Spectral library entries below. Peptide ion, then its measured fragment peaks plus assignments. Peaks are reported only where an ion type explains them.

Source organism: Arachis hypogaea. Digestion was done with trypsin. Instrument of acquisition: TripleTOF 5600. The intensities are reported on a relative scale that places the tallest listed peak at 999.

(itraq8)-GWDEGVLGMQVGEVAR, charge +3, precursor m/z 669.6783
mass:175.118, height:244, label:y1
mass:362.234, height:175, label:b1
mass:531.293, height:999, label:y5
mass:630.364, height:608, label:y6
mass:663.341, height:604, label:b3
mass:758.410, height:427, label:y7
mass:792.370, height:161, label:b4
mass:849.400, height:920, label:b5
mass:889.443, height:117, label:y8
mass:920.476, height:215, label:a6
mass:946.477, height:701, label:y9
mass:948.463, height:653, label:b6
mass:1059.569, height:278, label:y10
mass:1118.563, height:195, label:b8
Reliability: 99%